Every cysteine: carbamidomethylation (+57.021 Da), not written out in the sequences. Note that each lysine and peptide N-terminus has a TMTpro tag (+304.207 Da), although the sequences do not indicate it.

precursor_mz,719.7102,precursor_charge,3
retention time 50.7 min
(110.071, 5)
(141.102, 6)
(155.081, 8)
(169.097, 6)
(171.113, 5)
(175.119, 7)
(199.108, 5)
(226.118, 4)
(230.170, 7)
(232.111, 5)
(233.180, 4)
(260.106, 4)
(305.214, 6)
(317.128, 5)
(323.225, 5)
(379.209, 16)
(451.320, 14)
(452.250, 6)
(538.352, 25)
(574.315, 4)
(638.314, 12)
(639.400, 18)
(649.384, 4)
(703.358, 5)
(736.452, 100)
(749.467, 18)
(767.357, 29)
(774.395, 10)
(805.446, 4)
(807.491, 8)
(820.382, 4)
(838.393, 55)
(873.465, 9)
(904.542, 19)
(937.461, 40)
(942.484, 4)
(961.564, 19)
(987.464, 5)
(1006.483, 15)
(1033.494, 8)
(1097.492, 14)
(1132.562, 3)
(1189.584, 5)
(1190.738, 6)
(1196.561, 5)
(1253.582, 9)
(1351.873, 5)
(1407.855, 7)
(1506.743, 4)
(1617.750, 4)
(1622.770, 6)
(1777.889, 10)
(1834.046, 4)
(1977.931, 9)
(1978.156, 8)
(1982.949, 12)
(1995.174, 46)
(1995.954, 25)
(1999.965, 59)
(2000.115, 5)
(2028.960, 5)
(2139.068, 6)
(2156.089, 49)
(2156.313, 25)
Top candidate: M[+15.9949]ADEAVCVGPAPTSK (very high)
PTMs: oxidation on M1 | Elemental formula: C79[13C]14H155N19[15N]4O30S2 | Theoretical neutral mass: 2156.1103 Da | Precursor mass error: -0.7 ppm | Intensity explained: 55% | Species: Rattus norvegicus
Identified fragments:
ion	m/z
y1	451.320
y2	538.352
y3	639.400
y4	736.452
y5	807.491
y6	904.542
y7	961.564
b1	452.250
b3	638.314
b4	767.357
b5	838.393
b6	937.461
b7	1097.492
b8	1196.561
b9	1253.582
b3-CH4SO	574.315
b4-CH4SO	703.358
b5-CH4SO	774.395
b5-H2O	820.382
b6-CH4SO	873.465
b7-CH4SO	1033.494
b8-CH4SO	1132.562
b9-CH4SO	1189.584
int PA-CO	141.102
int GP	155.081
int PA	169.097
int AV	171.113
int PT	199.108
int GPA	226.118
int VC-CO	232.111
int VC	260.106
int CVG	317.128
intact tag	305.214

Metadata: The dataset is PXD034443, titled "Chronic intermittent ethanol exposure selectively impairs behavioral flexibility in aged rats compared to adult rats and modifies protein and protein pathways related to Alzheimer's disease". Organism of origin: Rattus norvegicus. Recorded for this sample: material: hippocampus; time: young adult (8 weeks old at start); tmt mix: ethanol gavage and water gavage rats; fraction: 19. Cleavage enzyme: trypsin. Source instrument: Q Exactive HF.